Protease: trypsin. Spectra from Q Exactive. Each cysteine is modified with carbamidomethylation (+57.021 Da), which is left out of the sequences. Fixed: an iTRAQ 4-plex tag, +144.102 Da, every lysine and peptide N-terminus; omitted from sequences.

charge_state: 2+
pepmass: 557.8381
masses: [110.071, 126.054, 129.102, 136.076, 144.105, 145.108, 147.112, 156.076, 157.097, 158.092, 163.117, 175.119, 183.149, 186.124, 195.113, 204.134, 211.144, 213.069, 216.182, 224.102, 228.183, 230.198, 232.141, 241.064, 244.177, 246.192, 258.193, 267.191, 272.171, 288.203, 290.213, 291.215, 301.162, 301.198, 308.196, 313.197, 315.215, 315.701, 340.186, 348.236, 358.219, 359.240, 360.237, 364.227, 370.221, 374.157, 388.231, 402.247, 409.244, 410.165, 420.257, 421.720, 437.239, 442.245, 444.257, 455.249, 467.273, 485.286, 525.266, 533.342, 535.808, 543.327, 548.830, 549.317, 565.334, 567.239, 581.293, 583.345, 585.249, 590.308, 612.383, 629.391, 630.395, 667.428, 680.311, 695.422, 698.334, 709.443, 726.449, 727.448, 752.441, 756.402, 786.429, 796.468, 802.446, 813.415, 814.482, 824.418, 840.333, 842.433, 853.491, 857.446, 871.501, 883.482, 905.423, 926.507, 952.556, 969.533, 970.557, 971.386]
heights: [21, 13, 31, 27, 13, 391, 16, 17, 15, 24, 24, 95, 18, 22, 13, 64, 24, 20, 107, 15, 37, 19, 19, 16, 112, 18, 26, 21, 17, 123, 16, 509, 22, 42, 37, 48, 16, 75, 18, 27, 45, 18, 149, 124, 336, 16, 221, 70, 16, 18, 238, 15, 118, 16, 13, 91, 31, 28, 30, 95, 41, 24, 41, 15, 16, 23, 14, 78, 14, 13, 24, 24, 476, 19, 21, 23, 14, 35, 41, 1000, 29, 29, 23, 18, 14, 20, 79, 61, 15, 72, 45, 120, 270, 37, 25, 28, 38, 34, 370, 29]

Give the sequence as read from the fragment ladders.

The precursor has m/z 557.8381 and charge 2+, which gives a neutral mass of 1113.662 Da.

y ladder as read from the C-terminus, with water plus a proton (19.018) as the base:
y1 291.215: +272.197 = K(+144.10)
y2 420.257: +129.042 = E
y3 533.342: +113.085 = L/I
y4 630.395: +97.053 = P
y5 727.448: +97.053 = P
y6 814.482: +87.034 = S
y7 871.501: +57.019 = G
From the last y ion to the whole peptide (MH+): 243.17 = V with the terminal +144.10

b series, N-terminal residue first, counted from a proton (1.007):
b1 244.177: +243.170 = V with the terminal +144.10
b2 301.198: +57.021 = G
b3 388.231: +87.033 = S
b4 485.286: +97.055 = P
b6 695.422: +210.136 = a gap, perhaps L/I + P
Subtract the last b ion from the whole peptide (MH+, less water): 401.24 = a gap, perhaps E + K(+144.10)

Calculated mass 1113.664 Da; matched peptide VGSPPLEK. The mass differences alone cannot distinguish L from I.

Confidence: 0.99
Fragment matches: 727.448 = y5+ | 291.215 = y1+ | 630.395 = y4+ | 145.108 = cleaved tag | 370.221 = b3-H2O+ | 871.501 = y7+ | 420.257 = y2+ | 388.231 = b3+ | 360.237 = a3+ | 364.227 = y5++ | 437.239 = internal PPLE | 244.177 = b1+ | 216.182 = a1+ | 533.342 = y3+ | 814.482 = y6+ | 315.701 = y4++ | 402.247 = y2-H2O+ | 853.491 = y7-H2O+ | 301.198 = b2+ | 548.830 = precursor-H2O++ | 308.196 = internal PPL | 709.443 = y5-H2O+ | 467.273 = b4-H2O+ | 485.286 = b4+ | 612.383 = y4-H2O+ | 211.144 = internal PL | 695.422 = b6+ | 667.428 = a6+ | 796.468 = y6-H2O+ | 183.149 = internal PL-CO | 340.186 = internal PLE | 195.113 = internal PP